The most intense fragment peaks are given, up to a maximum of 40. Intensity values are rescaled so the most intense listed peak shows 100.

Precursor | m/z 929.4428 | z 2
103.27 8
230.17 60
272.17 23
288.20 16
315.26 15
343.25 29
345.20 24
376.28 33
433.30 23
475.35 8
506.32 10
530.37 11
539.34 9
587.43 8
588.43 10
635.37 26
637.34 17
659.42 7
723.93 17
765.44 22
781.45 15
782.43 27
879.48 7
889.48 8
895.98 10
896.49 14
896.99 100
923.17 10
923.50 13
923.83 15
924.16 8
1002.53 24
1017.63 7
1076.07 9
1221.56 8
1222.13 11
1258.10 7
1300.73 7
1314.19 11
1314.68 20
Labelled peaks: 288.20: y2 +LR, 637.34: y5 +HPD, 345.20: b1 +(tmt)-D, 1221.56: b7, 230.17: whole tag
Best match: (tmt)-DPWYEWDHPDLR
Match probability: 90%
Modifications: a TMT 6/10/11-plex tag on the N-terminus
Theoretical neutral mass: 1856.8685 Da
Precursor error: +1.4 ppm

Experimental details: Taxon: Rattus norvegicus. Conditions of this sample: material: adenohypophysis; multiplexed conditions: negative control and GnRH (gonadorelin) treated. Proteolytic enzyme: trypsin. The peptide ions were fragmented by HCD; the mass spectrometer was Q Exactive HF.